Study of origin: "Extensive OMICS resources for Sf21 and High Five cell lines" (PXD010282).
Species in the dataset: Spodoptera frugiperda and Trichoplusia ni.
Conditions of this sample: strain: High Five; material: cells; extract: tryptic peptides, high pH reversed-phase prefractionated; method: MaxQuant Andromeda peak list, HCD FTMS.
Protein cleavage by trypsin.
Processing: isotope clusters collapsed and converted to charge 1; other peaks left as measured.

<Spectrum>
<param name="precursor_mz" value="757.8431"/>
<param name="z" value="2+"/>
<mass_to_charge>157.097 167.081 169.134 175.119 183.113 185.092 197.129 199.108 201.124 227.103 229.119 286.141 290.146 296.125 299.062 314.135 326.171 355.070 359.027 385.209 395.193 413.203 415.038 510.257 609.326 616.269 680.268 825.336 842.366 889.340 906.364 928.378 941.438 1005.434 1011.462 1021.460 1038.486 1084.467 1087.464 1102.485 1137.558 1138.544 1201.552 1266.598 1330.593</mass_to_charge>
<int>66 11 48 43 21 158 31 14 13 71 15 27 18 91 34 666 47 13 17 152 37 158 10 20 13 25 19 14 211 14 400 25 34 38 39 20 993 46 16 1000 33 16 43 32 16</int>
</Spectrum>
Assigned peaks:
175.119 y1 +R
290.146 y2 +D
680.268 y5 +M[Oxidation]NE
906.364 y7 +PE
1005.434 y8 +V
1102.485 y9 +P
1201.552 y10 +V
1330.593 y11 +E
185.092 b2 +SP
314.135 b3 +E
413.203 b4 +V
510.257 b5 +P
609.326 b6 +V
616.269 y5-CH4SO
842.366 y7-CH4SO
889.340 y7-NH3
941.438 y8-CH4SO
1038.486 y9-CH4SO
1084.467 y9-H2O
1137.558 y10-CH4SO
1266.598 y11-CH4SO
167.081 b2-H2O
296.125 b3-H2O
395.193 b4-H2O
157.097 a2
286.141 a3
385.209 a4
169.134 int VP-CO
197.129 int VP
199.108 int PE-CO
201.124 int EV-CO
227.103 int PE
229.119 int EV
326.171 int PEV
Proposed peptides:
- SPEVPVPEM[Oxidation]NEDR, 0.99
Modifications: oxidation on M9 | Elemental formula: C62H99N17O25S | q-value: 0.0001 | Source protein: La protein homolog (LOC113506909, A0A7E5WXI8) | Residues: 106-118 | Organism: Trichoplusia ni | Observed mass: 1513.672 Da | Residues the ladder does not order: S1-P2, P7-E8, M9-E11